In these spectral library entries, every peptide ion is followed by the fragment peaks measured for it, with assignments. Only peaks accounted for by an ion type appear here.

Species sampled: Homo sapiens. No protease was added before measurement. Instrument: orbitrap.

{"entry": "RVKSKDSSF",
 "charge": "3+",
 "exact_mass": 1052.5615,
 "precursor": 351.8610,
 "mz": [112.087, 120.081, 166.086, 228.182, 256.177, 348.711, 357.715, 384.272, 401.233, 471.304, 599.396, 696.418, 888.489],
 "intensity": [4, 100, 24, 5, 5, 5, 4, 4, 5, 3, 3, 3, 8],
 "ion": ["immonium R-NH3", "b2-NH3++", "y1", "a2", "b2", "b6-H2O++", "b6++", "b3", "b7++", "b4", "b5", "b6-H2O", "b8"]}
Certainty: 0.99

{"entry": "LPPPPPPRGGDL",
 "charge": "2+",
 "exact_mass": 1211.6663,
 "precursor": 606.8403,
 "mz": [132.102, 167.118, 183.149, 195.113, 211.144, 230.078, 247.129, 308.198, 502.303, 599.357, 614.325, 694.353, 711.378, 791.405, 808.431, 888.458, 905.484, 1002.536, 1099.591],
 "intensity": [6, 7, 26, 10, 16, 4, 3, 2, 3, 2, 4, 3, 31, 5, 69, 3, 84, 100, 7],
 "ion": ["y1", "internal PP-CO", "a2", "internal PP", "b2", "internal GGD", "y2", "b3", "b5", "b6", "y6", "y7-NH3", "y7", "y8-NH3", "y8", "y9-NH3", "y9", "y10", "y11"]}
Certainty: 0.99

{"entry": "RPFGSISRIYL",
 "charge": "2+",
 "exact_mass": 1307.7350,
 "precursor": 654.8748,
 "mz": [112.087, 120.081, 136.076, 237.135, 295.165, 373.203, 507.796, 545.282, 576.824, 589.328, 630.372, 641.339, 645.869, 651.380, 658.367, 745.399, 851.498, 884.473, 901.499, 908.520, 997.557, 1055.589, 1152.642, 1308.741],
 "intensity": [4, 3, 14, 2, 3, 1, 2, 2, 1, 3, 2, 2, 6, 1, 5, 4, 1, 16, 11, 9, 6, 9, 22, 100],
 "ion": ["immonium R-NH3", "immonium F", "immonium Y", "b2-NH3", "y2", "b7++", "b9++", "b5", "y10++", "b10++", "a6", "b6-NH3", "p-H2O++", "y5", "b6", "b7", "y7", "b8-NH3", "b8", "y8", "b9-NH3", "y9", "y10", "p"]}
Certainty: 0.99